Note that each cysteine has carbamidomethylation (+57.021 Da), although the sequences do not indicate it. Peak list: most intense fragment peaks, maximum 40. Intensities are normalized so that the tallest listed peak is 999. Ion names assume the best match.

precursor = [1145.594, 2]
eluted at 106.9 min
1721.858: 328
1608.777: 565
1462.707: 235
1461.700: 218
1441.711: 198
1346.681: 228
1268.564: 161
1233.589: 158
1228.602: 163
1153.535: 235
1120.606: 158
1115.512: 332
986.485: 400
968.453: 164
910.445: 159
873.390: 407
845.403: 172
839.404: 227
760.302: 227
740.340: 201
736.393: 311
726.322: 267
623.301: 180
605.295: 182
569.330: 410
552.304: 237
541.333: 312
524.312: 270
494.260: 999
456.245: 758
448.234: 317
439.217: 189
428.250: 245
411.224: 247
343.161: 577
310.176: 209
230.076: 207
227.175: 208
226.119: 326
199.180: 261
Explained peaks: 199.180 is a2 | 227.175 is b2 | 230.076 is internal-DN | 310.176 is y2 | 343.161 is internal-LDN | 428.250 is a4 | 439.217 is b4-NH3 | 456.245 is b4 | 494.260 is y4 | 541.333 is a5 | 552.304 is b5-NH3 | 569.330 is b5 | 605.295 is y5-H2O | 623.301 is y5 | 736.393 is y6 | 1233.589 is y10 | 1346.681 is y11 | 1441.711 is b12 | 1461.700 is y12 | 1462.707 is y12 iso1 | 1608.777 is y13 | 1721.858 is y14
Rank 1: ILDNLIFDLSCHIIEPSYK
Estimated confidence: near certain, 99%
Modifications: only the fixed ones
Molecular formula: C105H164N24O31S
Cleavages seen: 12 of 18
Neutral mass: 2289.173 Da
Order not fixed by the main ion series: D3-N4, S10-H12, P16-S17, Y18-K19

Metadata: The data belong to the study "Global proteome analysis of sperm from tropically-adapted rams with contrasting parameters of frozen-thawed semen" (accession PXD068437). The sample derives from Ovis aries. Experimental condition: strain: hair sheep. Cleavage enzyme: trypsin. The mass spectrometer used for acquisition was Q Exactive Plus.